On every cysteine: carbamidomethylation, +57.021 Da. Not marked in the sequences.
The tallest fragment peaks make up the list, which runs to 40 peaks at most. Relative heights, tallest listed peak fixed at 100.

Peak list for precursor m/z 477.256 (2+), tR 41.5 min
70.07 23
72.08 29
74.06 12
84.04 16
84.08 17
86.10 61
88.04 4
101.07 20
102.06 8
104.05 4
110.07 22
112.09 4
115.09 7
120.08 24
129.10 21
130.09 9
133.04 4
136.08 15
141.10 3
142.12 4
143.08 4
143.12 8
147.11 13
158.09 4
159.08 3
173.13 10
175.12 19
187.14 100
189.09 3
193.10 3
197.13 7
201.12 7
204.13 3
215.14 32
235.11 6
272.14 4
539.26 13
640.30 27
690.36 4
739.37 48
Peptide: TIVTSYNR, very high
Chemical formula: C41H68N12O14
Bond coverage: 4 of 7
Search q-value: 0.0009
Protein: Aconitate hydratase, mitochondrial (Aco2, Q99KI0)
Protein's organism: Mus musculus
Specificity: one end was not made by the enzyme
Order not fixed by the main ion series: T1-I2, S5-N7
Annotated peaks: Imm-V = 72.08; a_1 = 74.06; Imm-L/I = 86.10; Imm-R-NH3 = 112.09; Imm-Y = 136.08; y_1-NH3 = 158.09; internal VT-CO = 173.13; y_1 = 175.12; a_2 = 187.14; internal TS = 189.09; b_2-H2O = 197.13; internal VT = 201.12; b_2 = 215.14; y_2-NH3 = 272.14; y_4 = 539.26; y_5 = 640.30; y_6 = 739.37

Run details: The analysed material came from Mus musculus. Sample conditions: genotype: wild type. The digest was prepared with trypsin. Spectra were recorded on Q Exactive Plus using HCD fragmentation.